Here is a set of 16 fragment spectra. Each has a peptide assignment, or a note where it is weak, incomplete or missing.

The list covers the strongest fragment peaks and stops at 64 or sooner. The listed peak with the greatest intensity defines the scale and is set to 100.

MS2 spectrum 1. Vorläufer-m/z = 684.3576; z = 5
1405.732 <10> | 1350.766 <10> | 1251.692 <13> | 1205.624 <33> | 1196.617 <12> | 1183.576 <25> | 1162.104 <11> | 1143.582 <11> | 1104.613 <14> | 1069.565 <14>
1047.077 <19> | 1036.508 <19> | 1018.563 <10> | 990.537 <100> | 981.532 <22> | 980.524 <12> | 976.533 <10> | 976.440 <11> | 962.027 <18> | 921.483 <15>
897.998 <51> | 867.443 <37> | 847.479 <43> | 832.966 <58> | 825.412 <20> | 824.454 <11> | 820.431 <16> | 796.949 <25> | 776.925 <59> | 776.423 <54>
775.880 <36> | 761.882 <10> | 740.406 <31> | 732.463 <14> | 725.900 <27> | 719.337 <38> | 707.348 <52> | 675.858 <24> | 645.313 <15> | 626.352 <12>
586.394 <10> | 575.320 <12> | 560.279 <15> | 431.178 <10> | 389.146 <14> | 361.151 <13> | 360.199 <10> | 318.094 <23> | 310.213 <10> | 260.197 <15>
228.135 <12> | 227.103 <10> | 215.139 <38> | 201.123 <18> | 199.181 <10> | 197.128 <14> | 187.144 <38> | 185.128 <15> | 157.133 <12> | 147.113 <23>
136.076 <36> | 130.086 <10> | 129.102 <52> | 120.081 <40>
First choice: no peptide assigned
Neutral mass: 3416.752 Da

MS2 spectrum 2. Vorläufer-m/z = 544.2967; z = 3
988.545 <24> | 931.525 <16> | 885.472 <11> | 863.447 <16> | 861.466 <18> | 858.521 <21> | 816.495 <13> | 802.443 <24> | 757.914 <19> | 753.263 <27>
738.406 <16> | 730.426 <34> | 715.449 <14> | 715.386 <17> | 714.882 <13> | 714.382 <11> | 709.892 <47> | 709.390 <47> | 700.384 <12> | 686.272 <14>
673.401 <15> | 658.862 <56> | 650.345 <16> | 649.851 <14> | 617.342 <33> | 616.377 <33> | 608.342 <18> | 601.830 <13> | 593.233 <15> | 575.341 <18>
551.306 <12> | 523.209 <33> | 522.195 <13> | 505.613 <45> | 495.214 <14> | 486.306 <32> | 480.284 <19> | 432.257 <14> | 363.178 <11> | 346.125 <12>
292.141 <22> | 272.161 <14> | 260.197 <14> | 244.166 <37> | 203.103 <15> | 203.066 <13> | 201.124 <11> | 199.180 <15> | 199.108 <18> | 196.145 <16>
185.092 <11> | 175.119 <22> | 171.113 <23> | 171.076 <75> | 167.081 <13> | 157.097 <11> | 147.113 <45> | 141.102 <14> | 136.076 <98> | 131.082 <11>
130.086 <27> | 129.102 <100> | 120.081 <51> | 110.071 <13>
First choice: [+42.0106]-APTTEDLKLHGYLK selected as M+3 - 0.99
PTMs: acetylation on the N-terminus; Elemental formula: C74H118N18O23; Backbone bonds with an ion: 11 of 13; Neutral mass: 1629.868 Da (M+3 peak)
Marked peaks: 110.071 (Imm-H), 129.102 (y(1)-H2O), 130.086 (y(1)-NH3), 136.076 (Imm-Y), 147.113 (y(1)), 260.197 (y(2)), 346.125 (int TED), 480.284 (y(4)), 486.306 (y(8)++), 505.613 (y(13)+++), 608.342 (y(10)++), 617.342 (y(5)), 658.862 (y(11)++), 700.384 (y(12)-H2O++), 709.390 (y(12)++), 709.892 (y(12)++ iso1), 730.426 (y(6)), 757.914 (y(13)++), 858.521 (y(7))

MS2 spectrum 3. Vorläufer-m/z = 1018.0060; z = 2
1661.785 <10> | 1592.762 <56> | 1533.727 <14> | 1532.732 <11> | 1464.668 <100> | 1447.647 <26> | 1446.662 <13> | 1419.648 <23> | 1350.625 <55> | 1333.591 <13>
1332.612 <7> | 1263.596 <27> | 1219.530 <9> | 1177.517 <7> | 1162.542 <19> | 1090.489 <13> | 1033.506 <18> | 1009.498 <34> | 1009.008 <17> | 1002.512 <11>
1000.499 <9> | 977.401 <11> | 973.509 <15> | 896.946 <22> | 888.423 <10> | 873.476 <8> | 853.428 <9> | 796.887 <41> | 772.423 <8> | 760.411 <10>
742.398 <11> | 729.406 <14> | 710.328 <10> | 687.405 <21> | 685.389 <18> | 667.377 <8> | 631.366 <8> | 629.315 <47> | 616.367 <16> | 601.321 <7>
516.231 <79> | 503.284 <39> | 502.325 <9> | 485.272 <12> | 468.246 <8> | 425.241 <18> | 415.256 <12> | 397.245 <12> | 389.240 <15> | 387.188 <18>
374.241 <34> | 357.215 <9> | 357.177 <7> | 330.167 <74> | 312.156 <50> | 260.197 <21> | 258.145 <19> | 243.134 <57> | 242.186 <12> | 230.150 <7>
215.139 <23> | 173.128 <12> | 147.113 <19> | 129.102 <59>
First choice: not identified
Neutral mass: 2033.997 Da

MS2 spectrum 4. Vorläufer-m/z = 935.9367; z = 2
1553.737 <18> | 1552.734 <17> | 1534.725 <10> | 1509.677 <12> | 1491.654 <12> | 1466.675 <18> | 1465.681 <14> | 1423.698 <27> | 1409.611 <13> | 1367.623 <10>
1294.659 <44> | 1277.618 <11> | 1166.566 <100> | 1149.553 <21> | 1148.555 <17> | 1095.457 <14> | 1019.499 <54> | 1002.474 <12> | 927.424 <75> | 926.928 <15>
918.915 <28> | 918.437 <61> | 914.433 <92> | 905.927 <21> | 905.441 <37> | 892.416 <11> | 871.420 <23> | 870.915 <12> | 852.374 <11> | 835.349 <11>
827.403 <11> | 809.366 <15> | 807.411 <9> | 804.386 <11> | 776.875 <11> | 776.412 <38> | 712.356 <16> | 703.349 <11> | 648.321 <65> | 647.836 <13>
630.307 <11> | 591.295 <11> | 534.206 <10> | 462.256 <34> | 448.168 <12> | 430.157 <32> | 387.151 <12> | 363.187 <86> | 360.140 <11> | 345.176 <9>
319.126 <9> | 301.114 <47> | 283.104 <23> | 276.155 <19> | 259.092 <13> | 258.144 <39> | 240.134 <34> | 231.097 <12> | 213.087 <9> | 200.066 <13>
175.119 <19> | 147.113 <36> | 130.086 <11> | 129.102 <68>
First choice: [+42.0106]-SSTEEKFNEKGEVSEK selected as M+1 - 0.90
PTMs: acetylation on the N-terminus; Elemental formula: C78H124N20O33; Backbone bonds with an ion: 14 of 15; Neutral mass: 1869.859 Da (M+1 peak)
Marked peaks: 129.102 (y(1)-H2O), 130.086 (y(1)-NH3), 147.113 (y(1)), 213.087 (int TE-H2O), 231.097 (int TE), 258.144 (y(2)-H2O), 259.092 (int EE), 276.155 (y(2)), 345.176 (y(3)-H2O), 360.140 (int TEE), 363.187 (y(3)), 462.256 (y(4)), 591.295 (y(5)), 630.307 (y(6)-H2O), 647.836 (y(11)++), 648.321 (y(6)), 703.349 (y(12)-H2O++), 712.356 (y(12)++), 776.412 (y(7)), 776.875 (y(13)++), 827.403 (y(14)++), 870.915 (y(15)++), 871.420 (y(15)++ iso1), 926.928 (precursor-NH3++), 927.424 (precursor-NH3++ iso1), 1002.474 (y(9)-NH3), 1019.499 (y(9)), 1148.555 (y(10)-H2O), 1149.553 (y(10)-H2O iso1), 1166.566 (y(10)), 1294.659 (y(11)), 1423.698 (y(12)), 1534.725 (y(13)-H2O), 1552.734 (y(13)), 1553.737 (y(13) iso1)

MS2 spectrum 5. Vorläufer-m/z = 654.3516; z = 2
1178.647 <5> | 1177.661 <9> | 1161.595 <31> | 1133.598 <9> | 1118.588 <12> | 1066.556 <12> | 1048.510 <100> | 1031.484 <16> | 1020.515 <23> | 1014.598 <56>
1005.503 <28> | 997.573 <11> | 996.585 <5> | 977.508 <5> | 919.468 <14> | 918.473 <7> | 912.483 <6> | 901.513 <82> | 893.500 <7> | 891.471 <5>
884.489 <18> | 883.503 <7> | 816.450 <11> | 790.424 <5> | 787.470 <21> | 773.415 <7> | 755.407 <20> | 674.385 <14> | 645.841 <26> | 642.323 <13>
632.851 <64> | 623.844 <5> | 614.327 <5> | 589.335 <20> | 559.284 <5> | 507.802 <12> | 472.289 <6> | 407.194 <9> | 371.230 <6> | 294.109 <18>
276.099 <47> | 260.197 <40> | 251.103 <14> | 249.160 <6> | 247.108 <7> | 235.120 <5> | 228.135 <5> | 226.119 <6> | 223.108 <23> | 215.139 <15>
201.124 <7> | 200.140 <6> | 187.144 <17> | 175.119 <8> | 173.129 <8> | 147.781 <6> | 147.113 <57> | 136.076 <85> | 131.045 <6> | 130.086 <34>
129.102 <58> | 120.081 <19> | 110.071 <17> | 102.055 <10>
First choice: unknown
Neutral mass: 1306.689 Da

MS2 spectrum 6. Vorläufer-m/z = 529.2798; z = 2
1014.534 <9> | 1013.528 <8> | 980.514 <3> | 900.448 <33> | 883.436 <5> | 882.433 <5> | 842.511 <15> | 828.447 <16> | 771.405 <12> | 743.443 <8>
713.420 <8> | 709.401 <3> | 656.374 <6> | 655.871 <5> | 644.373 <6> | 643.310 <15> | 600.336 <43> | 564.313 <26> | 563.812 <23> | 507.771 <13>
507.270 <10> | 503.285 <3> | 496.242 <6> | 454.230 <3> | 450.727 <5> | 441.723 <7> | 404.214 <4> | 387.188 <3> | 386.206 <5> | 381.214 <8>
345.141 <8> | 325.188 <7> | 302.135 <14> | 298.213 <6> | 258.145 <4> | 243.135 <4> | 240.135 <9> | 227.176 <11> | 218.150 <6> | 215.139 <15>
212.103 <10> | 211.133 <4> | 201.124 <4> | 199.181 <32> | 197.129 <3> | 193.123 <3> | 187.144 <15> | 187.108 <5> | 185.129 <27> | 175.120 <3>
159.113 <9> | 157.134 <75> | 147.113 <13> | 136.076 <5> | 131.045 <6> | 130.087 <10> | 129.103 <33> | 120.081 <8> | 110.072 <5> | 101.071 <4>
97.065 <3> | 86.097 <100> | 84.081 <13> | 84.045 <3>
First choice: [+42.0106]-IEKFDYAK selected as M+2 - 0.99
PTMs: acetylation on the N-terminus; Elemental formula: C50H74N10O15; Backbone bonds with an ion: 7 of 7; Neutral mass: 1056.545 Da (M+2 peak)
Marked peaks: 84.045 (Imm-E-H2O), 84.081 (Imm-K-NH3), 86.097 (Imm-L/I), 120.081 (Imm-F), 129.103 (y(1)-H2O), 130.087 (y(1)-NH3), 136.076 (Imm-Y), 147.113 (y(1)), 201.124 (y(2)-NH3), 218.150 (y(2)), 381.214 (y(3)), 386.206 (y(6)++), 441.723 (y(7)-H2O++), 450.727 (y(7)++), 496.242 (y(4)), 643.310 (y(5)), 771.405 (y(6)), 882.433 (y(7)-H2O), 883.436 (y(7)-H2O iso1), 900.448 (y(7))

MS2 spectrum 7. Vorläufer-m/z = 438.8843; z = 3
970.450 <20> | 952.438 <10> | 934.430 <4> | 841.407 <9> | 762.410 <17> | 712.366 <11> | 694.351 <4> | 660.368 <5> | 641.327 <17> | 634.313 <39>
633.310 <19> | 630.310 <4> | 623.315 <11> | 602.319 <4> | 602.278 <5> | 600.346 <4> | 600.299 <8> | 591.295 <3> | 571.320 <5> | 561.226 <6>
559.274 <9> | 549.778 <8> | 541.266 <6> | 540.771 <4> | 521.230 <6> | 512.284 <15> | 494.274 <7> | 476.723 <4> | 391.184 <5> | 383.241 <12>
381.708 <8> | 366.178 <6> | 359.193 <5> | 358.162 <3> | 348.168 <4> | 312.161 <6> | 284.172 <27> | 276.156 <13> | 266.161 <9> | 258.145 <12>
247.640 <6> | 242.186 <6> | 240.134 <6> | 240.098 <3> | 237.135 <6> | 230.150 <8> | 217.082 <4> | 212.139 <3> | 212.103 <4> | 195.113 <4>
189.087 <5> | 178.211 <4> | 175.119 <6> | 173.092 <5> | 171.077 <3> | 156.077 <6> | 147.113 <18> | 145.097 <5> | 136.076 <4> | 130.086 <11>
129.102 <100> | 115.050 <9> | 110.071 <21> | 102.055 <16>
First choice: [+42.0106]-ATKEEAEEVHK selected as M+2 - 0.99
PTMs: acetylation on the N-terminus; Elemental formula: C55H89N15O22; Backbone bonds with an ion: 10 of 10; Neutral mass: 1313.631 Da (M+2 peak)
Marked peaks: 102.055 (Imm-E), 110.071 (Imm-H), 129.102 (y(1)-H2O), 130.086 (y(1)-NH3), 147.113 (y(1)), 247.640 (y(4)-H2O++), 266.161 (y(2)-H2O), 284.172 (y(2)), 312.161 (y(5)-H2O++), 348.168 (int EVH-H2O), 358.162 (int EEV), 359.193 (int TKE), 366.178 (int EVH), 383.241 (y(3)), 476.723 (y(8)-H2O++), 494.274 (y(4)-H2O), 512.284 (y(4)), 540.771 (y(9)-H2O++), 541.266 (y(9)-NH3++), 549.778 (y(9)++), 591.295 (y(10)-H2O++), 600.299 (y(10)++), 623.315 (y(5)-H2O), 641.327 (y(5)), 694.351 (y(6)-H2O), 712.366 (y(6)), 841.407 (y(7)), 952.438 (y(8)-H2O), 970.450 (y(8))

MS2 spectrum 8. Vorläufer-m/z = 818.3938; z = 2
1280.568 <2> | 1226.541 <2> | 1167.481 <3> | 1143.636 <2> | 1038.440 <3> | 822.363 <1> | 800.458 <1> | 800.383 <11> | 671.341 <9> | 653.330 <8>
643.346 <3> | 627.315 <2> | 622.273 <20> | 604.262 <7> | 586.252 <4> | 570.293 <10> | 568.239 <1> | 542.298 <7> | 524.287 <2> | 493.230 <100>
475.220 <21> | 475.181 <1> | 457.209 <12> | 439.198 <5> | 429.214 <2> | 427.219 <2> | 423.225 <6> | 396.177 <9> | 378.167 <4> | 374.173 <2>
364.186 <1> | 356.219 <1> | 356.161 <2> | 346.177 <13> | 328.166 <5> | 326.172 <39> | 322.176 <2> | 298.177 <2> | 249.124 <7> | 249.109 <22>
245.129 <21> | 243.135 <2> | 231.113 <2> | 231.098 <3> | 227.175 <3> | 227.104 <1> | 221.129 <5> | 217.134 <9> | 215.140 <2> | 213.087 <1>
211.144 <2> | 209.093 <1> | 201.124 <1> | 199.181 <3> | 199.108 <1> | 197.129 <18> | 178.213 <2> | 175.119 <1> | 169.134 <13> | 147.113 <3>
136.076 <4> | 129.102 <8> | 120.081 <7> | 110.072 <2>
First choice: none found
Neutral mass: 1634.773 Da

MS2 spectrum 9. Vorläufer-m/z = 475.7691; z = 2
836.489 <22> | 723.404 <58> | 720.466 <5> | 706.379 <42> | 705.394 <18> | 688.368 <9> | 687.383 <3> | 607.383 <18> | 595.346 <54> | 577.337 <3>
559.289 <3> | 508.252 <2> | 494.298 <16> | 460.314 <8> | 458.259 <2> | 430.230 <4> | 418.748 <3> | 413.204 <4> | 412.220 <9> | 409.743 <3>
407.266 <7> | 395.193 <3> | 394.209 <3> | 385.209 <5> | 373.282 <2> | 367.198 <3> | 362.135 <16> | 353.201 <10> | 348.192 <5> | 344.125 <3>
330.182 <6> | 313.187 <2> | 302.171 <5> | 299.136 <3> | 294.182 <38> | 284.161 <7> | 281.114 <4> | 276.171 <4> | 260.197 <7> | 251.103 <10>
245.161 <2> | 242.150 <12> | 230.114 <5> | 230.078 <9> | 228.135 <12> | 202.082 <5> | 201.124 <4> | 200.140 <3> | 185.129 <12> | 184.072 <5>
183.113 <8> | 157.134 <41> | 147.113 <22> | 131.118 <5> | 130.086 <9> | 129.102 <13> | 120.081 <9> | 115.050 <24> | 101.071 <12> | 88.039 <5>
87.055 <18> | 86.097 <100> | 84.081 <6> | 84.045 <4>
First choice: [+42.0106]-ALQTSIFK selected as M+1 - 0.90
PTMs: acetylation on the N-terminus; Elemental formula: C44H72N10O13; Backbone bonds with an ion: 7 of 7; Neutral mass: 949.524 Da (M+1 peak)
Marked peaks: 84.045 (Imm-Q-NH3), 84.081 (Imm-K-NH3), 86.097 (Imm-L/I), 101.071 (Imm-Q), 120.081 (Imm-F), 129.102 (y(1)-H2O), 130.086 (y(1)-NH3), 147.113 (y(1)), 183.113 (int SI-H2O), 201.124 (int SI), 230.114 (int QT), 242.150 (int LQ), 276.171 (y(2)-H2O), 284.161 (int TSI-H2O), 294.182 (y(2)), 302.171 (int TSI), 330.182 (int SIF-H2O), 348.192 (int SIF), 353.201 (y(6)-H2O++), 407.266 (y(3)), 409.743 (y(7)-H2O++), 418.748 (y(7)++), 430.230 (int LQTS), 494.298 (y(4)), 577.337 (y(5)-H2O), 595.346 (y(5)), 705.394 (y(6)-H2O), 706.379 (y(6)-NH3), 723.404 (y(6)), 836.489 (y(7))

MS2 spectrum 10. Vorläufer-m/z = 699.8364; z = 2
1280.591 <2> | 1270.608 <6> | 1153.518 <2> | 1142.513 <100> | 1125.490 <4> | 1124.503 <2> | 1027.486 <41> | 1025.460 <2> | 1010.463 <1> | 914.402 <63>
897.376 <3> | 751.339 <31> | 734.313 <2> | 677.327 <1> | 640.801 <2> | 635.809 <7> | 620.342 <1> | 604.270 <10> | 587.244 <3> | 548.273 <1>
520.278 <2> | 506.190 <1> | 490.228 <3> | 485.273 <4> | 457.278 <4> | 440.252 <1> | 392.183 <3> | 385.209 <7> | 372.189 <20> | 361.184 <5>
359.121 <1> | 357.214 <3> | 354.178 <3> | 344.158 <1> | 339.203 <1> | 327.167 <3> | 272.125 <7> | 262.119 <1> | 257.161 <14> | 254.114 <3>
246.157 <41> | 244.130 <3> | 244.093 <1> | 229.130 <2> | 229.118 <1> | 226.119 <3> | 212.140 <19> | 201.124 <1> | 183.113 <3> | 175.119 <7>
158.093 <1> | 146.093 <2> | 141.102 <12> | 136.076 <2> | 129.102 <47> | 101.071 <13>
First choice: KN[+0.9840]QLYM[+15.9949]NLDN[+0.9840]K - 0.60; or KNQ[+0.9840]LYM[+15.9949]NLDN[+0.9840]K - 0.15; or KN[+0.9840]QLYM[+15.9949]N[+0.9840]LDNK - 0.10
Neutral mass: 1397.658 Da
Marked peaks for the leading candidate: 101.071 (Imm-Q), 129.102 (y(1)-H2O), 136.076 (Imm-Y), 226.119 (b(2)-H2O), 244.130 (b(2)), 354.178 (b(3)-H2O), 372.189 (b(3)), 457.278 (a(4)), 485.273 (b(4)), 635.809 (y(10)++), 734.313 (y(6)-NH3), 751.339 (y(6)), 897.376 (y(7)-NH3), 914.402 (y(7)), 1010.463 (y(8)-NH3), 1027.486 (y(8)), 1270.608 (y(10))

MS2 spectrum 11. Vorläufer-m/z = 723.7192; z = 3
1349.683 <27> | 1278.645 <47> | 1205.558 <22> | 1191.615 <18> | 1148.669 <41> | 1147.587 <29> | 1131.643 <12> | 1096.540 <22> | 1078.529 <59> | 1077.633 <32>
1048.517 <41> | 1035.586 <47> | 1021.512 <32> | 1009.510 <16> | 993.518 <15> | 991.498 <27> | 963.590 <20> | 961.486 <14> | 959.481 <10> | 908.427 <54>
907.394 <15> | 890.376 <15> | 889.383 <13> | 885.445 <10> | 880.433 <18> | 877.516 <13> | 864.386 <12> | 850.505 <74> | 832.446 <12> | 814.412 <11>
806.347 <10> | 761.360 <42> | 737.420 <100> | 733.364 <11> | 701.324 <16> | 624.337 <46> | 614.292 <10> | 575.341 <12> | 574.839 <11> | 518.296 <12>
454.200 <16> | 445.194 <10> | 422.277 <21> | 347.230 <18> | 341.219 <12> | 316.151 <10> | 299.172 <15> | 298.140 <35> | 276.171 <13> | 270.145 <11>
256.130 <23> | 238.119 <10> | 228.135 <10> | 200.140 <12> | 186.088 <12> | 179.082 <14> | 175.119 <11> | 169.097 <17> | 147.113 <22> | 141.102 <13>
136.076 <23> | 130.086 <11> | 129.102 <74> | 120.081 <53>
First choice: unknown
Neutral mass: 2168.136 Da

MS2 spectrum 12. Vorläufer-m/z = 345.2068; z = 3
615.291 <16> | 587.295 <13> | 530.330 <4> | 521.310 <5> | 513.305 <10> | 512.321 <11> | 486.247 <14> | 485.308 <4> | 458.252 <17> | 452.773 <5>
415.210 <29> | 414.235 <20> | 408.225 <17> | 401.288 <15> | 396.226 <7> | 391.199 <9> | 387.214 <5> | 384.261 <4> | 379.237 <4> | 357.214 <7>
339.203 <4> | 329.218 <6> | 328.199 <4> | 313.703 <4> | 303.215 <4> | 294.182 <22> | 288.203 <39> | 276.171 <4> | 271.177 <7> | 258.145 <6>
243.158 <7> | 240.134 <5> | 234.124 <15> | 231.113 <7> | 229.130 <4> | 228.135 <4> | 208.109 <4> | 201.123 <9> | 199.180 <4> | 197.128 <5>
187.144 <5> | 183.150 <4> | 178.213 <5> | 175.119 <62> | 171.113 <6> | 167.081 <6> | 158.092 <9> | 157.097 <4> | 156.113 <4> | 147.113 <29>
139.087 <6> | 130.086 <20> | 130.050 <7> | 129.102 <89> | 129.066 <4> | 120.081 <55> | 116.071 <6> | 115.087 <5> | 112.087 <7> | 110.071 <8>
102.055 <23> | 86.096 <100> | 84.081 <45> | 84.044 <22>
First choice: KN[+0.9840]LEFLIR - 0.99
PTMs: deamidation on N2; Elemental formula: C48H80N12O13; Precursor error: +1.7 ppm; Backbone bonds with an ion: 4 of 7; Neutral mass: 1032.599 Da
Marked peaks: 84.044 (Imm-E-H2O), 84.081 (Imm-K-NH3), 86.096 (Imm-L/I), 102.055 (Imm-E), 112.087 (Imm-R-NH3), 120.081 (Imm-F), 158.092 (y(1)-NH3), 175.119 (y(1)), 271.177 (y(2)-NH3), 288.203 (y(2)), 329.218 (a(3)), 339.203 (y(5)++), 357.214 (b(3)), 384.261 (y(3)-NH3), 401.288 (y(3))

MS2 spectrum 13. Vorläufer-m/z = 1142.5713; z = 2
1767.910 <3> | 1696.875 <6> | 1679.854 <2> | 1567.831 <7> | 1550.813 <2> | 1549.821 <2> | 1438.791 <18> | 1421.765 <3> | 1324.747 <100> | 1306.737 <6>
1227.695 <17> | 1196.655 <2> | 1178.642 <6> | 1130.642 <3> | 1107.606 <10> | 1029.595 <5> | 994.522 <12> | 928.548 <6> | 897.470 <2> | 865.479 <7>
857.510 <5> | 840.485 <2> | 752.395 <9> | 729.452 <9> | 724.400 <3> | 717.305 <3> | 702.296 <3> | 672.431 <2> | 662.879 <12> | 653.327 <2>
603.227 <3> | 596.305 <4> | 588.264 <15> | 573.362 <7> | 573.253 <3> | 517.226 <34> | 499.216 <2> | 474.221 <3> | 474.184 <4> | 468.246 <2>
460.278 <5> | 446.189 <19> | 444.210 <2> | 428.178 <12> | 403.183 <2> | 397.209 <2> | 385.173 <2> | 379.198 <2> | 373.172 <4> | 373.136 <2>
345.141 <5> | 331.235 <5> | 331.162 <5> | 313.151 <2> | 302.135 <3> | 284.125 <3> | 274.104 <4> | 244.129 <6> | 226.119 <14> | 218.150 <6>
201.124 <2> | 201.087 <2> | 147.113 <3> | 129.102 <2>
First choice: [+42.0106]-TVSDAAEENPPTTAQGVLEIAK selected as M+1 - 0.99
PTMs: acetylation on the N-terminus; Elemental formula: C97H159N25O38; Backbone bonds with an ion: 17 of 21; Neutral mass: 2283.128 Da (M+1 peak)
Marked peaks: 129.102 (y(1)-H2O), 147.113 (y(1)), 201.087 (int AE), 201.124 (y(2)-NH3), 218.150 (y(2)), 274.104 (int SDA), 284.125 (int VSD-H2O), 302.135 (int VSD), 331.235 (y(3)), 345.141 (int SDAA), 373.136 (int EEN), 373.172 (int VSDA), 397.209 (int PPTT), 460.278 (y(4)), 468.246 (int PPTTA), 573.362 (y(5)), 596.305 (int PPTTAQ), 662.879 (y(13)++), 672.431 (y(6)), 729.452 (y(7)), 840.485 (y(8)-NH3), 857.510 (y(8)), 928.548 (y(9)), 1029.595 (y(10)), 1130.642 (y(11)), 1227.695 (y(12)), 1306.737 (y(13)-H2O), 1324.747 (y(13)), 1421.765 (y(14)-NH3), 1438.791 (y(14)), 1549.821 (y(15)-H2O), 1550.813 (y(15)-NH3), 1567.831 (y(15)), 1679.854 (y(16)-NH3), 1696.875 (y(16)), 1767.910 (y(17))

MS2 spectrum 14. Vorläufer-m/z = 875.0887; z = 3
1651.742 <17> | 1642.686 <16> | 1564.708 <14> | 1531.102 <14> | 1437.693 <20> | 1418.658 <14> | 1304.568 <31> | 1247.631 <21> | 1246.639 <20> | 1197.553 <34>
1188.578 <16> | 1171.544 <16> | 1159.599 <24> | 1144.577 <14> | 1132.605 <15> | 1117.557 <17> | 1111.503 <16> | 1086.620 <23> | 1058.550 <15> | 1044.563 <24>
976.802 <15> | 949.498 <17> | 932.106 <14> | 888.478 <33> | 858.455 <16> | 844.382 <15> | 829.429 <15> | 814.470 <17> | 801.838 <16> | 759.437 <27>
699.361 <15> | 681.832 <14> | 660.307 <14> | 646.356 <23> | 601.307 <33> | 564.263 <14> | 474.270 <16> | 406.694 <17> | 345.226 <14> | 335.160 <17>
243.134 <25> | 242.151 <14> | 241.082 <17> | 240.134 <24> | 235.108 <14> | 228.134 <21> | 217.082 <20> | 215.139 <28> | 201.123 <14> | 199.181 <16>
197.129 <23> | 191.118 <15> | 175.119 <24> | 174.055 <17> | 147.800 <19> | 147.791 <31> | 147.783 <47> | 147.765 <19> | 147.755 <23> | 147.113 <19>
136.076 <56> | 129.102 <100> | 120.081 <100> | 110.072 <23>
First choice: unassigned
Neutral mass: 2622.244 Da

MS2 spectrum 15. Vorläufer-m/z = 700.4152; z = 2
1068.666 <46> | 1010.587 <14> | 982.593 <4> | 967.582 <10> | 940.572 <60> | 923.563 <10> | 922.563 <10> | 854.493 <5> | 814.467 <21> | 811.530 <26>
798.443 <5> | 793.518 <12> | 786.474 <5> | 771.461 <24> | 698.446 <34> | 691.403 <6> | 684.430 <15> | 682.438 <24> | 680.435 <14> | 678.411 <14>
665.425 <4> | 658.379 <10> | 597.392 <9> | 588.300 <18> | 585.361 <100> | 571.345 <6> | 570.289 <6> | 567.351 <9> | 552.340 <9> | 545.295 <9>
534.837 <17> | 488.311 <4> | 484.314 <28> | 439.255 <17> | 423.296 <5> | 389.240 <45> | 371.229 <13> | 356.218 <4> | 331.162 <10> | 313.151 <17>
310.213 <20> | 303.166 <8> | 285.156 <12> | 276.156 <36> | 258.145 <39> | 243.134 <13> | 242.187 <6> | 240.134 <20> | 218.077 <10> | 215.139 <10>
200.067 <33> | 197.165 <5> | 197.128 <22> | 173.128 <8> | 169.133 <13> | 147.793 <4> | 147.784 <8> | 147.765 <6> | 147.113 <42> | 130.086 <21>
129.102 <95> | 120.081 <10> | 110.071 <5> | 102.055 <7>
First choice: [+42.0106]-SSIKELLPVLEK selected as M+2 - 0.90
PTMs: acetylation on the N-terminus; Elemental formula: C64H112N14O20; Backbone bonds with an ion: 9 of 11; Neutral mass: 1398.816 Da (M+2 peak)
Marked peaks: 102.055 (a(1)), 129.102 (y(1)-H2O), 130.086 (y(1)-NH3), 147.113 (y(1)), 169.133 (int PV-CO), 197.128 (int PV), 215.139 (int EL-CO), 242.187 (int IK), 243.134 (int EL), 258.145 (y(2)-H2O), 276.156 (y(2)), 310.213 (int LPV), 356.218 (int ELL), 371.229 (y(3)-H2O), 389.240 (y(3)), 423.296 (int LLPV), 439.255 (int PVLE), 484.314 (int IKEL), 488.311 (y(4)), 534.837 (y(9)++), 567.351 (y(5)-H2O), 585.361 (y(5)), 680.435 (y(6)-H2O), 698.446 (y(6)), 793.518 (y(7)-H2O), 811.530 (y(7)), 922.563 (y(8)-H2O), 923.563 (y(8)-H2O iso1), 940.572 (y(8)), 1068.666 (y(9))

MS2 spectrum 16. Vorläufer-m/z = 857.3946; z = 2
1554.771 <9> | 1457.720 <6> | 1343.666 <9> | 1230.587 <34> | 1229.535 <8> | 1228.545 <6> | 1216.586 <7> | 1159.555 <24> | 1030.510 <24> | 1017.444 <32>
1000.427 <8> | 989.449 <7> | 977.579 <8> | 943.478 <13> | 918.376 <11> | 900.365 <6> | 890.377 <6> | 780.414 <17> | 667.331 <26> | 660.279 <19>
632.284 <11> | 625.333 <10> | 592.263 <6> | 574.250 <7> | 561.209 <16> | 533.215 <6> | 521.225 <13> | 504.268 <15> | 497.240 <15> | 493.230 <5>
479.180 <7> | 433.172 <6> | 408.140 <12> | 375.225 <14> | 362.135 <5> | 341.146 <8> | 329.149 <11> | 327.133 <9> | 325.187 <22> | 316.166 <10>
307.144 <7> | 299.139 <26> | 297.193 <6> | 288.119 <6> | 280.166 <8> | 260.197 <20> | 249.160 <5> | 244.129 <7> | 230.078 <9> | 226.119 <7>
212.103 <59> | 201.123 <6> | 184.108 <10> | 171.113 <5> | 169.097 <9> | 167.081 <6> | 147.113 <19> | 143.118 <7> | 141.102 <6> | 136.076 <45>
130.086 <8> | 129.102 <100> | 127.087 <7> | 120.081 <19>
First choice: [+42.0106]-SLEIY[+79.9663]RYYEN[+0.9840]IK - 0.65; or [+42.0106]-SLEIYRY[+79.9663]YEN[+0.9840]IK - 0.30
Neutral mass: 1712.775 Da
Marked peaks for the leading candidate: 129.102 (y(1)-H2O), 130.086 (y(1)-NH3), 136.076 (Imm-Y), 147.113 (y(1)), 260.197 (y(2)), 375.225 (y(3)), 504.268 (y(4)), 667.331 (y(5)), 1229.535 (y(8))

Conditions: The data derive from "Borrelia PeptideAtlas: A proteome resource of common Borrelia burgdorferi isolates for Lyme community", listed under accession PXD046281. Sample: Borreliella burgdorferi.